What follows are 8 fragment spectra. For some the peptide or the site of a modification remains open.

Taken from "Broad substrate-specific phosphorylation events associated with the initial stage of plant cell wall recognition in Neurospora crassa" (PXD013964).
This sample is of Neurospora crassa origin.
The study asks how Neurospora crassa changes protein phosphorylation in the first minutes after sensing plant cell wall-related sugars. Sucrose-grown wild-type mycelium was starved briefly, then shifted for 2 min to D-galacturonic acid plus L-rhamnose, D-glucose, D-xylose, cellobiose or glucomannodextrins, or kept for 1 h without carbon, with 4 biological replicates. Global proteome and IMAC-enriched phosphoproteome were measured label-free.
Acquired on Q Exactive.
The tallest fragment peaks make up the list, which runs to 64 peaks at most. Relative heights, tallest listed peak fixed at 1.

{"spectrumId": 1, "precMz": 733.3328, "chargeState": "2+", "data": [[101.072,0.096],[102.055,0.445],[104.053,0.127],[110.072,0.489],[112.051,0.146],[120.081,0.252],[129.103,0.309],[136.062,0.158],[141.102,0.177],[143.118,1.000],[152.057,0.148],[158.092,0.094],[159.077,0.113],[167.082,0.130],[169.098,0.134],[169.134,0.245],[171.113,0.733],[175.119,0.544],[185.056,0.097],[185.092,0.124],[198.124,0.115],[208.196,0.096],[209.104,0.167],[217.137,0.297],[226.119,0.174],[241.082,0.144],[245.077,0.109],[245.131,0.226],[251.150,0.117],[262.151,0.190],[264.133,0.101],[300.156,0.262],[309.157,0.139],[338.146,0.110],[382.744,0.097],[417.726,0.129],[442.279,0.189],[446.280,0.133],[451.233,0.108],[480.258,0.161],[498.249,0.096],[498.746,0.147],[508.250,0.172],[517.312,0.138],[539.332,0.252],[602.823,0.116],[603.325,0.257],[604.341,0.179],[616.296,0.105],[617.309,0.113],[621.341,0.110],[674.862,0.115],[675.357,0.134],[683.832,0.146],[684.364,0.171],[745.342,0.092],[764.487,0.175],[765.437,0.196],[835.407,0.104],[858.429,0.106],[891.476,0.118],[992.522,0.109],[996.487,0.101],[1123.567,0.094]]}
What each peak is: 175.12 [y1]; 442.28 [y4]; 539.33 [y5]; 245.13 [b2]; 158.09 [y1-NH3]; 417.73 [y8-H3PO4^2]; 891.48 [y9-H3PO4]; 992.52 [y10-H3PO4]; 1123.57 [y11-H3PO4]; 217.14 [a2]; 102.06 [E immonium]; 104.05 [M immonium]
What it could be:
  IMMTGS(+79.97)PEPAPVR, fairly high
Theoretical neutral mass: 1464.6506 Da
Bond coverage: 4 of 12
Measured neutral mass: 1464.651 Da

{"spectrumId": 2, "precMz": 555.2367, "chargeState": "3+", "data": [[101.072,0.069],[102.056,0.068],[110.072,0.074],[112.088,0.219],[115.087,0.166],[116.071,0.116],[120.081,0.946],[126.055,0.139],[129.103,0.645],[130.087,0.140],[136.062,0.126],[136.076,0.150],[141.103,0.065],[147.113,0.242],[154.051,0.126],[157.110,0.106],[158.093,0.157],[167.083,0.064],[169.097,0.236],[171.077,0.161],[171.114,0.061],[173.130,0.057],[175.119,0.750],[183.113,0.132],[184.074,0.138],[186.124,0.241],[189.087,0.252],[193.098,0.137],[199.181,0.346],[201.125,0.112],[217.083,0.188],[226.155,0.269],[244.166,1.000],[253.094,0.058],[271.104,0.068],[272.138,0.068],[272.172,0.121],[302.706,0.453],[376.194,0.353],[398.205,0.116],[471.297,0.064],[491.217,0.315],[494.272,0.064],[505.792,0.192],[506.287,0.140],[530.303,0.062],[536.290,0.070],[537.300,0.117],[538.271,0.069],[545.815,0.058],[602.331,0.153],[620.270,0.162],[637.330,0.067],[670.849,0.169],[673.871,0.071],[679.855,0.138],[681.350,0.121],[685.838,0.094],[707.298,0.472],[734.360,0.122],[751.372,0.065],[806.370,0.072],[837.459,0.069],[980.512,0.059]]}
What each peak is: 175.12 [y1]; 376.19 [y3]; 491.22 [y4]; 620.27 [y5]; 707.30 [y6]; 806.37 [y7]; 157.11 [y1-H2O]; 158.09 [y1-NH3]; 272.14 [y2-NH3]; 184.07 [b2-H3PO4]; 271.10 [b3-H3PO4]; 102.06 [E immonium]; 112.09 [R-NH3 immonium]; 120.08 [F immonium]
What it could be:
  NS(+79.97)SLASAFVSEDSNR, low
  NSSLAS(+79.97)AFVSEDSNR, very low
  NSS(+79.97)LASAFVSEDSNR, very low
Positional isomers that this scan does not fully resolve.
Measured neutral mass: 1662.688 Da

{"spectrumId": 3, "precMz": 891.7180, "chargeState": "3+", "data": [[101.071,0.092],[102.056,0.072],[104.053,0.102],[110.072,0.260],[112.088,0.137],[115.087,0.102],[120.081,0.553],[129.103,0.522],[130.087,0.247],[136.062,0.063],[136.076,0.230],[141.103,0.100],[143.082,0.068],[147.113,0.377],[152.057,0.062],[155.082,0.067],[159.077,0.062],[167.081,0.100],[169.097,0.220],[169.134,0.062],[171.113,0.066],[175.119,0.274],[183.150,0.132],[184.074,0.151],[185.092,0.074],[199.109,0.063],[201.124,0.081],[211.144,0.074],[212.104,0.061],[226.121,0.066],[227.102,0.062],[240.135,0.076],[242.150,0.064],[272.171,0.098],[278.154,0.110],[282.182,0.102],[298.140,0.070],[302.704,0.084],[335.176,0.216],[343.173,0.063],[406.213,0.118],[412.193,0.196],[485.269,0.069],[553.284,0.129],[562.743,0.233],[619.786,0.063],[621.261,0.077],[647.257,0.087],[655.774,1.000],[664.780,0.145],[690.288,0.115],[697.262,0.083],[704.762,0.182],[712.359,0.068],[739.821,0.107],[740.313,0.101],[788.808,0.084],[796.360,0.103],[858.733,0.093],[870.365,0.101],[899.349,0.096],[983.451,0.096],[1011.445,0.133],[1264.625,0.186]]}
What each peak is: none made
What it could be: unassigned
Measured neutral mass: 2672.132 Da

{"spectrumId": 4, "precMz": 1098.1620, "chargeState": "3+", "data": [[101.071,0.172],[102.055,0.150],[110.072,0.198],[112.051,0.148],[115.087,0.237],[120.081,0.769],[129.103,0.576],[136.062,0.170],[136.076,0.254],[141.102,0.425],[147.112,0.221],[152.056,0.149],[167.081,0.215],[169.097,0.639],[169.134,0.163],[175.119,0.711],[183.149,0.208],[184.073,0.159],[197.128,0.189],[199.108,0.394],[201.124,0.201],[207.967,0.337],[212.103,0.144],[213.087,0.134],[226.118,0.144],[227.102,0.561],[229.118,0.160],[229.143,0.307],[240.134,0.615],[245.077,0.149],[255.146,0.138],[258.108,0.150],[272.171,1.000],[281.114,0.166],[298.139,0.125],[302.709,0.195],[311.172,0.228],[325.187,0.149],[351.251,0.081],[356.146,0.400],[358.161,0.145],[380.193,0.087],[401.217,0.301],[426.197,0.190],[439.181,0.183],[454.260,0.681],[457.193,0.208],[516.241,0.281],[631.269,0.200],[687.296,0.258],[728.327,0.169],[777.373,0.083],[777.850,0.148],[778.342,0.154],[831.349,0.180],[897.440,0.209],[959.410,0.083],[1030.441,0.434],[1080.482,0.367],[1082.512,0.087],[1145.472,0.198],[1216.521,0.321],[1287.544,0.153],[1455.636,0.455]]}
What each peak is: none made
What it could be: no confident match
Measured neutral mass: 3291.464 Da

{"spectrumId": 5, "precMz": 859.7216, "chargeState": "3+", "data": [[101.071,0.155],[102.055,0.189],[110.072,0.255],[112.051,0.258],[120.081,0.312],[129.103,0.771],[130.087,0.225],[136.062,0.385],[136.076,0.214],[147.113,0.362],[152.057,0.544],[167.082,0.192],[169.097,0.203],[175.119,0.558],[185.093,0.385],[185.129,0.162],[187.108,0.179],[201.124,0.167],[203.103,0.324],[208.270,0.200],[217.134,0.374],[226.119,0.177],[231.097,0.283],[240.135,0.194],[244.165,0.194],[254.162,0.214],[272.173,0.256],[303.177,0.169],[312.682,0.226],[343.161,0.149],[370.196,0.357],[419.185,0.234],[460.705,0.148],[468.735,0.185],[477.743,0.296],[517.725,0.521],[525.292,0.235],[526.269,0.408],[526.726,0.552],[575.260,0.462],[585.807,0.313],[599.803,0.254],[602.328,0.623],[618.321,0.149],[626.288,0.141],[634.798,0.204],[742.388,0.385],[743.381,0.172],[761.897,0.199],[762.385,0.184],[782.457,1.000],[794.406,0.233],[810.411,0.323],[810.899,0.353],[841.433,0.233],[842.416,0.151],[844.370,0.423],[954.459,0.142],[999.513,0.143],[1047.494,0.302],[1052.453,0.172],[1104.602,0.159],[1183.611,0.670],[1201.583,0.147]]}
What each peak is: 175.12 [y1]; 303.18 [y3]; 602.33 [y6]; 419.19 [b6^2]; 1052.45 [b8]; 526.73 [b8^2]; 575.26 [b9^2]; 742.39 [y8-H3PO4]; 999.51 [y11-H3PO4]; 1183.61 [y13-H3PO4]; 525.29 [b4-H3PO4]; 312.68 [b5-H3PO4^2]; 370.20 [b6-H3PO4^2]; 460.71 [b7-H2O^2]; 477.74 [b8-H3PO4^2]; 517.73 [b8-H2O^2]; 526.27 [b9-H3PO4^2]; 599.80 [b10-H3PO4^2]; 343.16 [PSSA internal]; 102.06 [E immonium]; 120.08 [F immonium]; 743.38 [y8-H3PO4 iso1]
What it could be:
  RRET(+79.97)VDTNPFPSSAVAS(+79.97)PTTAGR, high
Theoretical neutral mass: 2576.1422 Da
Bond coverage: 6 of 22
Measured neutral mass: 2576.143 Da

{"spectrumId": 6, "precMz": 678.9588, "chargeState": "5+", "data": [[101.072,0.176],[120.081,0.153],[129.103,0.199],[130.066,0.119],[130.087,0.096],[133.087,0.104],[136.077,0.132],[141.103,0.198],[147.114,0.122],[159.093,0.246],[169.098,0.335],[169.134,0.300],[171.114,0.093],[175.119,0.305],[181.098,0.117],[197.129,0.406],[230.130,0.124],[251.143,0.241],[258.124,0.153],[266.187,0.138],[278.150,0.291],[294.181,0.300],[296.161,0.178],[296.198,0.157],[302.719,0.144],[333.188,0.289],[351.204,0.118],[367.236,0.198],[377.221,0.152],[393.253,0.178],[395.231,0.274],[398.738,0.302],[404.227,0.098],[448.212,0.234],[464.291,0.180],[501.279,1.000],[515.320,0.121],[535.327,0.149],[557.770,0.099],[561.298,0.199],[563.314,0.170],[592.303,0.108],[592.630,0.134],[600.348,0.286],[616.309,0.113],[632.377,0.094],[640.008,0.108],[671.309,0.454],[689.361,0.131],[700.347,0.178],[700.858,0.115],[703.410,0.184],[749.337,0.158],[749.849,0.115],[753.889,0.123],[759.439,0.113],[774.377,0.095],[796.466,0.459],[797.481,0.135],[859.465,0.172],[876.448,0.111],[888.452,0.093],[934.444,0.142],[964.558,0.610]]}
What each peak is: none made
What it could be: unassigned
Measured neutral mass: 3389.758 Da

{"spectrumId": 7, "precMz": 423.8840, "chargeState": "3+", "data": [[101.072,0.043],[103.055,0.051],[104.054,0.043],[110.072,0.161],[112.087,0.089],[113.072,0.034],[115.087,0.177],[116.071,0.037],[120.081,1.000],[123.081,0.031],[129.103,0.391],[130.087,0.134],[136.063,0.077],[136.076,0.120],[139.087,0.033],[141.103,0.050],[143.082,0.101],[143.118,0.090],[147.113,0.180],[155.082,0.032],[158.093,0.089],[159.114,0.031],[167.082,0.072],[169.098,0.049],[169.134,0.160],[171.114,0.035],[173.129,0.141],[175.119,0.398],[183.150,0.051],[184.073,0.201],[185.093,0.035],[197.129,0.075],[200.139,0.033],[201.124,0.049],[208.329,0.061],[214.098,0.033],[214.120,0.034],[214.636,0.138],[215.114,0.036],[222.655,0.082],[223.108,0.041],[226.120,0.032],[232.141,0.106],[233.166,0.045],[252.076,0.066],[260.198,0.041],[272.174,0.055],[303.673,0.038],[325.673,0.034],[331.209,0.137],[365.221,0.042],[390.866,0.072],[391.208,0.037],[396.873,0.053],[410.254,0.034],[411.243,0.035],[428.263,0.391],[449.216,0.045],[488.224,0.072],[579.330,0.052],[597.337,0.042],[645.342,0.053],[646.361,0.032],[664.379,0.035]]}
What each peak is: 175.12 [y1]; 232.14 [y2]; 331.21 [y3]; 428.26 [y4]; 214.64 [y4^2]; 158.09 [y1-NH3]; 215.11 [y2-NH3]; 410.25 [y4-H2O]; 143.08 [b3-H3PO4^2]; 597.34 [b7-H3PO4]; 112.09 [R-NH3 immonium]; 120.08 [F immonium]
What it could be:
  SS(+79.97)KAGLAFPVGR, low
  S(+79.97)SKAGLAFPVGR, low
Positional isomers that this scan does not fully resolve.
Measured neutral mass: 1268.630 Da

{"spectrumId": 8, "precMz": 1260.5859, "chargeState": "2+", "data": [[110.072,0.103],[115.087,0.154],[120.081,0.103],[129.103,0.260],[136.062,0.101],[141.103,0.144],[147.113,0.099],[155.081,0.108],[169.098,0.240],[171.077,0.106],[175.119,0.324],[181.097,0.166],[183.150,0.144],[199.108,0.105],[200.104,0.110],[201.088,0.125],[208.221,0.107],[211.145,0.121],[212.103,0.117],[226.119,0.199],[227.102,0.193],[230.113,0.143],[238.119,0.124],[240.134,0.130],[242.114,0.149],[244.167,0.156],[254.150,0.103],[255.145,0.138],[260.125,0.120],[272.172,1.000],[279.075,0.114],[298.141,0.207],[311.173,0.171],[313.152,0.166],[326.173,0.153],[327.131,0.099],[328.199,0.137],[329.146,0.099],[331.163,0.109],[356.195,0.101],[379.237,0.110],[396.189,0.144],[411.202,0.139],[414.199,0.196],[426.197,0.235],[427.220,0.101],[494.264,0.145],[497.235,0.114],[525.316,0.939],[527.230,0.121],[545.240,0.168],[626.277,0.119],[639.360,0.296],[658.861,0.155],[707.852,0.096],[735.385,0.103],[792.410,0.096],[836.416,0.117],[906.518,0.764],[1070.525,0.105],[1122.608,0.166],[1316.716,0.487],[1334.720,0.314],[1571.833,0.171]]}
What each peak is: none made
What it could be: no confident match
Measured neutral mass: 2519.157 Da